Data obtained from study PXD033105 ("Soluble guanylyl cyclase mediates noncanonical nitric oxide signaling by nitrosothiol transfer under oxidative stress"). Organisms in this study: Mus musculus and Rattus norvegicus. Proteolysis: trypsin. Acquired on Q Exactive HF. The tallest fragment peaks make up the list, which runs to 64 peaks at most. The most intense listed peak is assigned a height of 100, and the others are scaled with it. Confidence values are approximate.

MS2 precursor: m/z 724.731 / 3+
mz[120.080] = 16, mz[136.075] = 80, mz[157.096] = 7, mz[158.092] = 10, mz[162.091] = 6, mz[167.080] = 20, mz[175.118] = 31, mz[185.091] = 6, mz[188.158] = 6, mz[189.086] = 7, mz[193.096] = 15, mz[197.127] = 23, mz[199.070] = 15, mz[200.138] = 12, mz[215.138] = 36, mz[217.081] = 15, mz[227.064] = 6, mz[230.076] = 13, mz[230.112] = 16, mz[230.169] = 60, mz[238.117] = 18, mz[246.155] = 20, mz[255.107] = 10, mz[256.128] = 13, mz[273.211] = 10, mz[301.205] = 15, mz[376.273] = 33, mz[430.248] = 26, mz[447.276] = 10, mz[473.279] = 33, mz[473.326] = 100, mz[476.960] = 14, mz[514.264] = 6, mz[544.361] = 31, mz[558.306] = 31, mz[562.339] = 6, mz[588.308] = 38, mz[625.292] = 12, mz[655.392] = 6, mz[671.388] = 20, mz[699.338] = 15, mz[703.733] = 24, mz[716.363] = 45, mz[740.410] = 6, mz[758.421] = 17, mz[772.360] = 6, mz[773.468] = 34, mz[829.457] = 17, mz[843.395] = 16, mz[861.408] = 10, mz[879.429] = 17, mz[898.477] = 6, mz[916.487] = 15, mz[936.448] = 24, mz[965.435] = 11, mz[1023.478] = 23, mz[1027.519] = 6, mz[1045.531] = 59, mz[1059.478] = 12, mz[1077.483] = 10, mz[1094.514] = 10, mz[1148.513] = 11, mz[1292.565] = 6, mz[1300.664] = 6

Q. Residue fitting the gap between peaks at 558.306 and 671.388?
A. Between the peaks lies a gap of 113.082, matching leucine or isoleucine (L/I), for which the residue mass is 113.084.

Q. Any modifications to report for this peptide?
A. Yes, a TMT 6/10/11-plex tag on the N-terminus and a TMT 6/10/11-plex tag on K17.

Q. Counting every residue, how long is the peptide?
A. 17 residues long.

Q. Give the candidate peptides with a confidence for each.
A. [+229.1629]-AEQLSASEPSAVTQAPK[+229.1629]
Confidence: confident

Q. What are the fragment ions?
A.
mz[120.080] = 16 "n/a", mz[136.075] = 80 "n/a", mz[157.096] = 7 "n/a", mz[158.092] = 10 "n/a", mz[162.091] = 6 "n/a", mz[167.080] = 20 "n/a", mz[175.118] = 31 "n/a", mz[185.091] = 6 "n/a", mz[188.158] = 6 "n/a", mz[189.086] = 7 "n/a", mz[193.096] = 15 "n/a", mz[197.127] = 23 "n/a", mz[199.070] = 15 "n/a", mz[200.138] = 12 "n/a", mz[215.138] = 36 "n/a", mz[217.081] = 15 "n/a", mz[227.064] = 6 "n/a", mz[230.076] = 13 "n/a", mz[230.112] = 16 "n/a", mz[230.169] = 60 "tag ion", mz[238.117] = 18 "internal-PSA-H2O", mz[246.155] = 20 "n/a", mz[255.107] = 10 "n/a", mz[256.128] = 13 "internal-PSA", mz[273.211] = 10 "a1", mz[301.205] = 15 "b1", mz[376.273] = 33 "y1", mz[430.248] = 26 "b2", mz[447.276] = 10 "n/a", mz[473.279] = 33 "n/a", mz[473.326] = 100 "y2", mz[476.960] = 14 "n/a", mz[514.264] = 6 "n/a", mz[544.361] = 31 "y3", mz[558.306] = 31 "b3", mz[562.339] = 6 "n/a", mz[588.308] = 38 "n/a", mz[625.292] = 12 "n/a", mz[655.392] = 6 "y4-NH3", mz[671.388] = 20 "b4", mz[699.338] = 15 "n/a", mz[703.733] = 24 "n/a", mz[716.363] = 45 "n/a", mz[740.410] = 6 "b5-H2O", mz[758.421] = 17 "b5", mz[772.360] = 6 "n/a", mz[773.468] = 34 "y5", mz[829.457] = 17 "b6", mz[843.395] = 16 "n/a", mz[861.408] = 10 "n/a", mz[879.429] = 17 "n/a", mz[898.477] = 6 "b7-H2O", mz[916.487] = 15 "b7", mz[936.448] = 24 "n/a", mz[965.435] = 11 "n/a", mz[1023.478] = 23 "n/a", mz[1027.519] = 6 "b8-H2O", mz[1045.531] = 59 "b8", mz[1059.478] = 12 "n/a", mz[1077.483] = 10 "n/a", mz[1094.514] = 10 "n/a", mz[1148.513] = 11 "n/a", mz[1292.565] = 6 "n/a", mz[1300.664] = 6 "n/a"

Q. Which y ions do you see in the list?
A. y1, y2, y3 and y5.

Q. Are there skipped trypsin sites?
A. None.

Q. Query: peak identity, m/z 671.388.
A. The peak at m/z 671.388 is the ion b4, which here means the first 4 residues (AEQL), charge 1+.